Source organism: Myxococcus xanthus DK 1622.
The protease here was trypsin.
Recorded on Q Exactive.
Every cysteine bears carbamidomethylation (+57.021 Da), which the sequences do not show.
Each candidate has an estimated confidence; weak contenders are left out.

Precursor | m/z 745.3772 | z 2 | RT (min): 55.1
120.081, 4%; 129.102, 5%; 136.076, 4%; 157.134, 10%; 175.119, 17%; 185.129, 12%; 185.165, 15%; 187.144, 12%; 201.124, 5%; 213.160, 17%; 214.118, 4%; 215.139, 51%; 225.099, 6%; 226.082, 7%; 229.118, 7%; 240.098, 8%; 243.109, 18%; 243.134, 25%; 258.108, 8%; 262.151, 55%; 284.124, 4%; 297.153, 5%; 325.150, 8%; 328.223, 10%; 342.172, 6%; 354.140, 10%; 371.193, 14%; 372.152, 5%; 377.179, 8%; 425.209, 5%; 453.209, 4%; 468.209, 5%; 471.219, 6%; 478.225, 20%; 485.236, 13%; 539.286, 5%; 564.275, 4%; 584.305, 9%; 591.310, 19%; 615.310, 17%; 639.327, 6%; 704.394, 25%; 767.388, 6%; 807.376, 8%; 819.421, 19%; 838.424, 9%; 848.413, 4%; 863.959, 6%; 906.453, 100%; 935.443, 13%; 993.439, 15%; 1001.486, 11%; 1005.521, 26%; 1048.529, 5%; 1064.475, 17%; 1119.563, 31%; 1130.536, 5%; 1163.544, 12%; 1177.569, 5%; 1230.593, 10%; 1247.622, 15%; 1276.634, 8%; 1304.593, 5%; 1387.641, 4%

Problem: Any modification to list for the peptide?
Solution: None to report.

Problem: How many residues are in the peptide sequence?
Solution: It has 13 residues.

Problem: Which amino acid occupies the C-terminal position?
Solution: Arginine, R.

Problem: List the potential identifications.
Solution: IEQNVSDLLTDSR (prob. 99%)

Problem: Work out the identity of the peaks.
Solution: y1 at 175.119, int. DL-CO at 201.124, int. NV at 214.118, a2 at 215.139, int. DL at 229.118, int. EQ-H2O at 240.098, int. QN at 243.109, b2 at 243.134, int. EQ at 258.108, y2 at 262.151, int. LLT at 328.223, int. EQN-H2O at 354.140, b3 at 371.193, int. EQN at 372.152, y3 at 377.179, b4-NH3 at 468.209, int. EQNV at 471.219, y4 at 478.225, b4 at 485.236, b5 at 584.305, y5 at 591.310, y11-H2O++ at 615.310, y6 at 704.394, y7 at 819.421, y8 at 906.453, y9 at 1005.521, y10 at 1119.563, y11-NH3 at 1230.593, y11 at 1247.622
Probably mixed in: LVVELSSNEETLR, 2+, precursor 744.90. Ions: b2 at 213.160, y7 at 848.413, y8 at 935.443, y9 at 1048.529, y10 at 1177.569, y11 at 1276.634